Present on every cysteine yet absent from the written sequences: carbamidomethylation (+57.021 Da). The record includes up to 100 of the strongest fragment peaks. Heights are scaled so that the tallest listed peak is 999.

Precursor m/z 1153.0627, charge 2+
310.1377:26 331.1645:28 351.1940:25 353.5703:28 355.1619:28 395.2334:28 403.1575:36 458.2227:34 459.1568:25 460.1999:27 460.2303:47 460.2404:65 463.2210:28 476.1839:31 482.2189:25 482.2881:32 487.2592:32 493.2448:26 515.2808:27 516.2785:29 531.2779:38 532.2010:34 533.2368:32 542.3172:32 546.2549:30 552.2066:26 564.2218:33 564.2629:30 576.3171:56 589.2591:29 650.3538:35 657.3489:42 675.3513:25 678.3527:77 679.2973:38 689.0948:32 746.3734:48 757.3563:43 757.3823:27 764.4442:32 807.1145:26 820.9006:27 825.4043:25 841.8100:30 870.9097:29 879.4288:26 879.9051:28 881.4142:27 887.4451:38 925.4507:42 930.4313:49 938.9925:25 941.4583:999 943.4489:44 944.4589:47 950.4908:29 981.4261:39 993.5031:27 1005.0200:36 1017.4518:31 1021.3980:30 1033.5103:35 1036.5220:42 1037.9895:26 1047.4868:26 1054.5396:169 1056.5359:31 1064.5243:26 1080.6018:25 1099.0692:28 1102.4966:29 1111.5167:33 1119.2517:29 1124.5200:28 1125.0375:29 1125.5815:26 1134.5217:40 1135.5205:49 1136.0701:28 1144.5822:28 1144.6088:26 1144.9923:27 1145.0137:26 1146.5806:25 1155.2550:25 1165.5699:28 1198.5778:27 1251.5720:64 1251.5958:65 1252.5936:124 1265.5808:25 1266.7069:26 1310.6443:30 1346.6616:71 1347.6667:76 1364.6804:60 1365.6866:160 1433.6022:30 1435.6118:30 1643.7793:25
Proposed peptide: SLESFLDCSLVLPPTDAPSEK
Match probability: 90%
Mods: only the fixed ones; Molecular formula: C101H161N23O36S; Matched intensity: 39%; Cleavages seen: 7 of 20; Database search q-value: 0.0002; Source protein: Band 3 anion transport protein (Slc4a1, P04919); Species: Mus musculus; Observed mass: 2304.111 Da; Order taken from the database: S1-F5, L6-D7, C8-S9, L10-V11, P13-D16, P18-K21
Ion assignments: y9 at 941.4583; y10 at 1054.5396; b12-H2O M+1 at 1347.6667; b12-H2O at 1346.6616; b11 at 1251.5958; y4 at 460.2404; b12 at 1364.6804; b10-H2O M+1 at 1135.5205; y10-H2O at 1036.5220; b10-H2O at 1134.5217; y5 at 531.2779; int(LDCS) at 476.1839; b5-H2O at 546.2549; b5 at 564.2629; int(SFLD) at 463.2210; y14 2+ at 757.3823; y12 at 1266.7069

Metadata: Derived from Mus musculus. Sample details: material: spleen macrophages; health: beta-thalassemia; genotype: Hbbth3/+ (heterozygous beta1/beta2 globin deletion). The proteins were cleaved with trypsin. Spectra from timsTOF Pro 2.